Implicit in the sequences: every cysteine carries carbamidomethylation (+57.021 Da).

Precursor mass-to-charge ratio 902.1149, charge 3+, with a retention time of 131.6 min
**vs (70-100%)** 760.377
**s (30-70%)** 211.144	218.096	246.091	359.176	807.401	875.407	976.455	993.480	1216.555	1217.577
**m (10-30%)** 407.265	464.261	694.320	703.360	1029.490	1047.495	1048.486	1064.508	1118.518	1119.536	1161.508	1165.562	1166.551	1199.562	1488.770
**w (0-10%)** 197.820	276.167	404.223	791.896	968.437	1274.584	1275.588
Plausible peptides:
1) DGGTTPRDPAFTPLLTAWLDDFAAR [90%]
Modifications: none
Monoisotopic mass: 2703.3293 Da
Share of listed intensity explained: 37%
Cleavages seen: 8 of 24
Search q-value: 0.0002
Measured neutral mass: 2703.323 Da
Labelled peaks: y8 at 993.480, y8-NH3 at 976.455, b12 at 1216.555, y7 at 807.401, y9-NH3 at 1047.495, y10 at 1165.562, y9 at 1064.508, y6 at 694.320, y13 at 1488.770, y4 at 464.261, b10 at 968.437
Another precursor seems to contribute: NMITGAAQMDGAILVVAATDGPMAQTR, 3+, precursor 901.78. Ions: b2 at 246.091, y2 at 276.167, b3 at 359.176, y3 at 404.223, y6 at 703.360, y7 at 760.377, y8 at 875.407, y11 at 1118.518, b12 at 1161.508, b13 at 1274.584

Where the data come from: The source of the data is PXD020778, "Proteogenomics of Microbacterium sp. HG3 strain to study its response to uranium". The sample originates from Microbacterium sp. Sample conditions: strain: HG3. The proteins were cleaved with trypsin. The mass spectrometer used for acquisition was Q Exactive HF.